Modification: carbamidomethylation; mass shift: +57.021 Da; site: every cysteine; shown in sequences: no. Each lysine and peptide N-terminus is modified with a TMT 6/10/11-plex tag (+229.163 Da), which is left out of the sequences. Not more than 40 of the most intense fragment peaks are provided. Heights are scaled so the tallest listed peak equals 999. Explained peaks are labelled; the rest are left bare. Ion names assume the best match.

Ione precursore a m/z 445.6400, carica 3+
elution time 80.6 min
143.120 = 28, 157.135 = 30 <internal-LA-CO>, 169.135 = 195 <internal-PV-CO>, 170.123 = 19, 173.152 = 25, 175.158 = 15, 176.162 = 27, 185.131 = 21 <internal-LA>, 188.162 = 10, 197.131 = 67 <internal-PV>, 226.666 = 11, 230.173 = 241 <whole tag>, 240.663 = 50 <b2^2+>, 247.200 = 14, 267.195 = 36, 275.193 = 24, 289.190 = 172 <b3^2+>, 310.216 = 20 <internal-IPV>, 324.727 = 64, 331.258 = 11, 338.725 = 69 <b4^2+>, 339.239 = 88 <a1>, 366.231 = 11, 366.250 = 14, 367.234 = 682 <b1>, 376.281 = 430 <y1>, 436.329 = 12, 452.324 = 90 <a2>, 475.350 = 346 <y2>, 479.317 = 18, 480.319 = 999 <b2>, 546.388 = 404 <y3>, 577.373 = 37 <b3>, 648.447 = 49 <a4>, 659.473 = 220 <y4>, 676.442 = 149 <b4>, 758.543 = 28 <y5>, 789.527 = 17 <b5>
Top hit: HIPVLAVK [0.99]
Mods: only the fixed ones
Share of listed intensity explained: 93%
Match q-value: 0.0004
From protein: Molybdenum ABC transporter, periplasmic molybdate-binding protein (Dhaf_2226, B8FSP8)
Residues: 121-128
Protein's organism: Desulfitobacterium hafniense
Neutral mass: 1333.898 Da
Stretches of unproven order: none

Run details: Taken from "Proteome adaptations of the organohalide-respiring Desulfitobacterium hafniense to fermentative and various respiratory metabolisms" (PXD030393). Sampled organism(s): Desulfitobacterium hafniense DCB-2. Sample details: strain: DCB-2; material: cells; extract: OFF-Gel peptide fraction; fraction: 12. The proteins were cleaved with trypsin. Measured on Orbitrap Fusion Lumos (HCD).